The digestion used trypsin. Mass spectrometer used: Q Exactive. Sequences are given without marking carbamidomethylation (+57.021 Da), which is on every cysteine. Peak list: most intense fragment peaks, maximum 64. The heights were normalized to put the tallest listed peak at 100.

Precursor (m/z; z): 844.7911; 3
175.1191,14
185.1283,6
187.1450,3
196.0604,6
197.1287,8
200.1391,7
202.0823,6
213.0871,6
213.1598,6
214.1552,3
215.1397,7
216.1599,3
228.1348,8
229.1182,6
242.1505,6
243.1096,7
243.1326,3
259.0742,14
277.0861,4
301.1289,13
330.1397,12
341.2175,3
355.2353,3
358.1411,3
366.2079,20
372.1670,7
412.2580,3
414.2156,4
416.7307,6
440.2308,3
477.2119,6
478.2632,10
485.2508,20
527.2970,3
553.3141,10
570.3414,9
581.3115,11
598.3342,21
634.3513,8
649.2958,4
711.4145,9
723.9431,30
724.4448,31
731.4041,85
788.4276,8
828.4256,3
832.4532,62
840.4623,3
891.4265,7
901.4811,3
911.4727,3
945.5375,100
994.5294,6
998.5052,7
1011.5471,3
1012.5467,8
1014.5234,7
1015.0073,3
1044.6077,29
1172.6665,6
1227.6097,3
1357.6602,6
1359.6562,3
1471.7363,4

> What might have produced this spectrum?
LAWNIIETAFSNQVITPGVTTTR
Assignment confidence: confident

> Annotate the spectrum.
175.1191 y1 | 185.1283 b2 | 187.1450 int. IT-CO | 197.1287 int. IT-H2O | 200.1391 int. NI-CO | 202.0823 int. SN | 213.1598 int. VI | 215.1397 int. IT | 228.1348 int. NI | 243.1096 int. NQ | 243.1326 int. IE | 301.1289 int. WN | 330.1397 int. SNQ | 341.2175 int. NII | 366.2079 y7(2+) | 372.1670 int. AWN | 414.2156 int. WNI | 416.7307 y8(2+) | 477.2119 int. FSNQ | 478.2632 y4 | 485.2508 b4 | 527.2970 int. WNII | 570.3414 a5 | 581.3115 b5-NH3 | 598.3342 b5 | 634.3513 y6 | 711.4145 b6 | 731.4041 y7 | 832.4532 y8 | 840.4623 b7 | 911.4727 y17(2+) | 945.5375 y9 | 994.5294 b9-H2O | 1012.5467 b9 | 1044.6077 y10 | 1172.6665 y11 | 1471.7363 b13-NH3

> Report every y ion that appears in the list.
y1, y4, y6, y7, y8, y9, y10, y11 and y17.

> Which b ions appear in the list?
b2, b4, b5, b6, b7 and b9.

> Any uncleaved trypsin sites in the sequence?
The peptide contains none.

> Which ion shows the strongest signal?
m/z 945.5375 is due to y9, that is, the last 9 residues (ITPGVTTTR), charge 1+.